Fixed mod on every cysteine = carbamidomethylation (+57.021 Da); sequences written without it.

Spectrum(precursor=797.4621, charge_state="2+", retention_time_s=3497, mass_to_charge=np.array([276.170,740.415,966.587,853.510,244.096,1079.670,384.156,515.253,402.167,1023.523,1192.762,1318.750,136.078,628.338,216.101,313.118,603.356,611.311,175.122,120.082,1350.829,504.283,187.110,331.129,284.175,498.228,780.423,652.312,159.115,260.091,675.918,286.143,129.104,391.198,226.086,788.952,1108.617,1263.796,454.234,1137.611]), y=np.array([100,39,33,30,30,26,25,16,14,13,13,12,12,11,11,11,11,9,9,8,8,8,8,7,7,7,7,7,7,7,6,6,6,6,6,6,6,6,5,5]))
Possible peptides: {"NESALLLLHVIDTR": "99%"}
Elemental formula: C70H120N20O22
Calculated mass: 1592.8886 Da
Intensity explained: 76%
Cleavages seen: 11 of 13
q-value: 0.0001
Protein match: Universal stress protein (RAK27_16400, A0AAW9JTQ2)
Observed mass: 1592.910 Da
Interpreted peaks: y1 at 175.122; y2 at 276.170; y3 at 391.198; y4 at 504.283; y5 at 603.356; y6 at 740.415; y8 at 966.587; y9 at 1079.670; y10 at 1192.762; y11 at 1263.796; y12 at 1350.829; y12++ at 675.918; b2 at 244.096; b3 at 331.129; b4 at 402.167; b5 at 515.253; b6 at 628.338; b12 at 1318.750; b2-H2O at 226.086; b3-H2O at 313.118; b4-H2O at 384.156; b5-NH3 at 498.228; b6-NH3 at 611.311; a2 at 216.101; parent-NH3++ at 788.952

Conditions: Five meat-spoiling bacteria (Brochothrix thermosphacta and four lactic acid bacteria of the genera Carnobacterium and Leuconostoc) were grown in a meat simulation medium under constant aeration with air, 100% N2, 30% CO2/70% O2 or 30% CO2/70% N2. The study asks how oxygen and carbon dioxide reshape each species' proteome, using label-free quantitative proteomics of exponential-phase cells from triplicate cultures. Sample details: material: bacterial cells; medium: meat simulation medium; time: exponential growth phase. Protease: trypsin. The spectra come from Q Exactive HF-X, and fragmentation was by HCD.